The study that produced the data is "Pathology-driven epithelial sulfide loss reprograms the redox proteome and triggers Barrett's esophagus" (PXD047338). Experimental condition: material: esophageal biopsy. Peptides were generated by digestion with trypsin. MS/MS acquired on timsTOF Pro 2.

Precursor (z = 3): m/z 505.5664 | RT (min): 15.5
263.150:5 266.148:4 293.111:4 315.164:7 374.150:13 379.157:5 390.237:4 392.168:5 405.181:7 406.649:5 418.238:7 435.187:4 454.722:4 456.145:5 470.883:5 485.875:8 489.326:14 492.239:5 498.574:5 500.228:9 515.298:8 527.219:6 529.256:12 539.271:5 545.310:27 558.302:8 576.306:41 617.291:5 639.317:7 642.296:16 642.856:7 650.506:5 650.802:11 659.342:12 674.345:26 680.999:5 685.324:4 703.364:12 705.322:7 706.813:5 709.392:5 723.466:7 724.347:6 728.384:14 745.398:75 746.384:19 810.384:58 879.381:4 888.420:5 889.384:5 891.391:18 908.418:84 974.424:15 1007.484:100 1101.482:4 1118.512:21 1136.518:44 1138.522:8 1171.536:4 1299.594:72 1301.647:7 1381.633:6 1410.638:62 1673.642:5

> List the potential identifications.
SQYEVM(+31.99)AEQNRK [90%]

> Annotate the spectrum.
internal-YE = 293.111, b3 = 379.157, y7²⁺ = 454.722, y4 = 545.310, y5 = 674.345, y11-H2O²⁺ = 705.322, y6 = 745.398, y7-NH3 = 891.391, y7 = 908.418, y8 = 1007.484, y9-H2O = 1118.512, y9 = 1136.518, y10 = 1299.594, y11-NH3 = 1410.638

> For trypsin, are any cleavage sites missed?
1, located after R11.

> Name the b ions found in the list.
b3.

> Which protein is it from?
Keratin, type I cytoskeletal 19 (KRT19, P08727), residues 254 to 265.

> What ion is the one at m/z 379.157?
m/z 379.157 is identified as b3, representing the first 3 residues (SQY), charge 1+.